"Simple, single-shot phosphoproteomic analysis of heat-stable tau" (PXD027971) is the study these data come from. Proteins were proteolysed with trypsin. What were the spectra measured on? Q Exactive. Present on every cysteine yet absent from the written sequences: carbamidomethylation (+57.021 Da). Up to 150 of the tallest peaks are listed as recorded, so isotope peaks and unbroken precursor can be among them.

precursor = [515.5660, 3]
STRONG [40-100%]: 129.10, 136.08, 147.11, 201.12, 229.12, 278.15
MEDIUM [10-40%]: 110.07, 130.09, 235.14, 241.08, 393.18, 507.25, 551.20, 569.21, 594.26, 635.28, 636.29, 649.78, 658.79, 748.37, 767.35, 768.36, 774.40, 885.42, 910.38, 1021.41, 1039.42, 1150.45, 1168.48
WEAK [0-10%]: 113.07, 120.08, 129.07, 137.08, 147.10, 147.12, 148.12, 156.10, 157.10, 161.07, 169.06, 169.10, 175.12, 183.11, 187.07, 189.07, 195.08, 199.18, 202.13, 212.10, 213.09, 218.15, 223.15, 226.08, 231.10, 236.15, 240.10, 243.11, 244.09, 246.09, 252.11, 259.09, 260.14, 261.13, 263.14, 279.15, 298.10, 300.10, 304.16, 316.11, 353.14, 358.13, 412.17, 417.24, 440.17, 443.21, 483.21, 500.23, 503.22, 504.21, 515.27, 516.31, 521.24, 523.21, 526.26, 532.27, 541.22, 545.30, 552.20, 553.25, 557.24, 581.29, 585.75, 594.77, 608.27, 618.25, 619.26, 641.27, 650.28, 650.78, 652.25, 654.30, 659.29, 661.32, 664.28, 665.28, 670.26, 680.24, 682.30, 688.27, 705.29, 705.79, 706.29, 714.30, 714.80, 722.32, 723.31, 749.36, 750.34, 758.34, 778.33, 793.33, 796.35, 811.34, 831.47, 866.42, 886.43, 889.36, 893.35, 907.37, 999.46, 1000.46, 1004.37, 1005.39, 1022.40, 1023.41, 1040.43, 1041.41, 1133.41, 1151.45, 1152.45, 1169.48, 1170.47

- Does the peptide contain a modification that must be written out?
  No, none to report.

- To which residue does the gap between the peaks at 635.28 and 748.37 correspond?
  The difference is 113.09, which corresponds to leucine or isoleucine (L/I), residue mass 113.08.

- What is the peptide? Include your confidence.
  VEEGMNHINQDMK
Assignment confidence: firm, 99%

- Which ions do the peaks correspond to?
    201.12 a_2
  278.15 y_2
  147.11 y_1
  129.10 y_1-H2O
  229.12 b_2
  635.28 y_5
  130.09 y_1-NH3
  748.37 y_6
  885.42 y_7
  110.07 immonium H
  594.26 y_10^2
  649.78 y_11-H2O^2
  636.29 y_5+i
  241.08 EE-H2O internal
  393.18 y_3
  658.79 y_11^2
  279.15 y_2+i
  723.31 y_12^2
  714.30 y_12-H2O^2
  999.46 y_8
  260.14 y_2-H2O
  231.10 EE-CO internal
  749.36 y_6+i
  202.13 a_2+i
  594.77 y_10^2+i
  187.07 EG internal
  500.23 y_8^2
  252.11 NH internal
  659.29 y_11^2+i
  244.09 QD internal
  358.13 NQD internal
  618.25 y_5-NH3
  298.10 EEG-H2O internal
  585.75 y_10-NH3^2
  521.24 y_4
  714.80 y_12-H2O^2+i
  504.21 y_4-NH3
  316.11 EEG internal
  503.22 y_4-H2O
  161.07 GM-CO internal
  243.11 NQ internal
  440.17 GMNH internal
  259.09 EE internal
  189.07 GM internal
  443.21 y_7^2
  557.24 y_9-NH3^2
  148.12 y_1+i
  246.09 MN internal
  169.06 EG-H2O internal

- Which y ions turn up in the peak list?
  y1, y2, y3, y4, y5, y6, y7, y8, y10, y11 and y12.

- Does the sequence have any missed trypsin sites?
  None present.

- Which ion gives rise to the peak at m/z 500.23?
  The signal at m/z 500.23 corresponds to y_8^2, namely the last 8 residues (NHINQDMK), charge 2+.